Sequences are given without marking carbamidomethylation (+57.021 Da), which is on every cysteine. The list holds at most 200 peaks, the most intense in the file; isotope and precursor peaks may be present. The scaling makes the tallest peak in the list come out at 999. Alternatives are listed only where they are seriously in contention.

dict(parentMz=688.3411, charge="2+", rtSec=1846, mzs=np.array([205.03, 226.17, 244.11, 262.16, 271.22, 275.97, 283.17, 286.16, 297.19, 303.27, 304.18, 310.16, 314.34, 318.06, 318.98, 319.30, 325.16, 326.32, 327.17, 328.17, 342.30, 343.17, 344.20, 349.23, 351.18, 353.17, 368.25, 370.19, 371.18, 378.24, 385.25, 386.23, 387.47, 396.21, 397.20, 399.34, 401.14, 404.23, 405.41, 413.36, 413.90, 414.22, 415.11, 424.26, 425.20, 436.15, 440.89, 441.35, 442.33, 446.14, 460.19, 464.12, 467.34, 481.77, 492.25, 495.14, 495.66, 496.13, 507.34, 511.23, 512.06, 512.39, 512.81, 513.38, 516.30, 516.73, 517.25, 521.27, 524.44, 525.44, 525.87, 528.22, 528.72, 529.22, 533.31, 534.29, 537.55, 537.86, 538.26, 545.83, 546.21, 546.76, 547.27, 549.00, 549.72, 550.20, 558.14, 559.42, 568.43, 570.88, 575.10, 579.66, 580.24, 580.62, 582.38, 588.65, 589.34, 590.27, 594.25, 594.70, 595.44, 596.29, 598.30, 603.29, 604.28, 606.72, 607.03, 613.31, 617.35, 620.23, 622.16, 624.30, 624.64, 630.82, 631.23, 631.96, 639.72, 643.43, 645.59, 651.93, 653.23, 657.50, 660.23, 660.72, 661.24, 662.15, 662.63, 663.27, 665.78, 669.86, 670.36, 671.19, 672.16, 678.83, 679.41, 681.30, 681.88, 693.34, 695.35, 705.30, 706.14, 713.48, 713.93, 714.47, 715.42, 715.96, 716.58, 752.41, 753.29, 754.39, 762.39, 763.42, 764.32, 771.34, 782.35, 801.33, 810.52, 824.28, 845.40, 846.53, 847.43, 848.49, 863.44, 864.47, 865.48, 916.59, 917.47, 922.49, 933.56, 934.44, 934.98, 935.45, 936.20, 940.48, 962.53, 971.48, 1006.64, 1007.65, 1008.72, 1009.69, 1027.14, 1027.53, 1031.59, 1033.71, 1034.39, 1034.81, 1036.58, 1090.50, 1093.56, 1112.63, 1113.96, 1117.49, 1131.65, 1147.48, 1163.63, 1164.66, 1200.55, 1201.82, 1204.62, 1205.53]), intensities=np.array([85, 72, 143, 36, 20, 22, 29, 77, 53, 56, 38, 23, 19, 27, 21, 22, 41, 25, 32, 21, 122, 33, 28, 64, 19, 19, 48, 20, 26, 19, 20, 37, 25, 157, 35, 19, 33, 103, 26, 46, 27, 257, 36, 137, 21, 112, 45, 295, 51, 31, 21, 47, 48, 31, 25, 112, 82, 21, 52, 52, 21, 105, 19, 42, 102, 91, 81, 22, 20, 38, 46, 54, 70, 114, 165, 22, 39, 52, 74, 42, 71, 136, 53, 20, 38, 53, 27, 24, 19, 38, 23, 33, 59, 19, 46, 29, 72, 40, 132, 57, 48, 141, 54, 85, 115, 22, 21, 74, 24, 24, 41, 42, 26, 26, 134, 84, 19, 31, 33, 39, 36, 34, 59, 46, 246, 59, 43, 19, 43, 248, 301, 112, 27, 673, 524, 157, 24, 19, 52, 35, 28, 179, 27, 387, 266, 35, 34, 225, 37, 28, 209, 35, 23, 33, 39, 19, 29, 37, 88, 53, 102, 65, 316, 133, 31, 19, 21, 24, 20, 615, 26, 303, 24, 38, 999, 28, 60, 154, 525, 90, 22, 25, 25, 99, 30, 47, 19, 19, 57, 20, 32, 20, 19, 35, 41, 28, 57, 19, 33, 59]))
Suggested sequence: AVDQPIASSASSSR - 99%
Modified residues: none; Formula: C55H94N18O23; Theoretical neutral mass: 1374.6739 Da; Precursor mass error: -4.6 ppm; Intensity explained: 24%; Protein match: Uncharacterized protein (AB1Y20_010262, A0AB34K8E2); Position in protein: 74-87; Protein's organism: Prymnesium parvum; Precursor neutral mass: 1374.668 Da
Marked peaks: 262.16 y2 +SR, 349.23 y3 +S, 436.15 y4 +S, 507.34 y5 +A, 594.25 y6 +S, 681.30 y7 +S, 752.41 y8 +A, 962.53 y10 +PI, 603.29 y12^2 +DQ, 286.16 b3 +AVD, 414.22 b4 +Q, 511.23 b5 +P, 624.30 b6 +I, 695.35 b7 +A, 782.35 b8 +S, 940.48 b10 +SA, 1027.53 b11 +S, 244.11 y2-H2O, 847.43 y9-H2O, 396.21 b4-H2O, 922.49 b10-H2O, 386.23 a4, 596.29 a6, 679.41 p-H2O^2, 415.11 b4+i, 512.06 b5+i, 753.29 y8+i

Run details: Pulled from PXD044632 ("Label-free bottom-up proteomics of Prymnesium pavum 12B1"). Species of origin: Prymnesium parvum. The protease here was trypsin. MS instrument: Orbitrap Fusion | fragmentation: CID. Fragments were measured at unit resolution, so match them within 0.5 m/z.